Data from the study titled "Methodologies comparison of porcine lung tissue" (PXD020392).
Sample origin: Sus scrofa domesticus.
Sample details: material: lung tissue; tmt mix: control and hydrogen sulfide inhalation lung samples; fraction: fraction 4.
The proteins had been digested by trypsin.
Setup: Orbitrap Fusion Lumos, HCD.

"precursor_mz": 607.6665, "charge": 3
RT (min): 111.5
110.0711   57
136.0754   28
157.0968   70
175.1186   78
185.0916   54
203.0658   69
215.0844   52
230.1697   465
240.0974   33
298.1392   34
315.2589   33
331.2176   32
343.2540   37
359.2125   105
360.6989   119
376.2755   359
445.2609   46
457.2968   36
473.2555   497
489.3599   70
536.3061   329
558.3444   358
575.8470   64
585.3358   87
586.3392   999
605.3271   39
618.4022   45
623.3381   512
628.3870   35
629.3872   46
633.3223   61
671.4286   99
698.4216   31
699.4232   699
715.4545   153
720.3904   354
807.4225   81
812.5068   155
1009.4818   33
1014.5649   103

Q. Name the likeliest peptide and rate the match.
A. [TMT6plex]-ENLLLSDSPSC[Carbamidomethyl]K[TMT6plex]
Confidence in the match: firm, 99%

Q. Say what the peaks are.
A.
mz,ion
157.0968,SP-CO internal
185.0916,SP internal
203.0658,SD internal
230.1697,cleaved tag
331.2176,a1
359.2125,b1
360.6989,y4^2+
376.2755,y1
445.2609,a2
473.2555,b2
536.3061,y2
558.3444,a3
586.3392,b3
605.3271,y3-H2O
623.3381,y3
671.4286,a4
699.4232,b4
720.3904,y4
807.4225,y5
812.5068,b5
1009.4818,y7
1014.5649,b7

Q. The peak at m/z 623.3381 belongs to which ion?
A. m/z 623.3381 is identified as y3, representing the last 3 residues (SCK), charge 1+.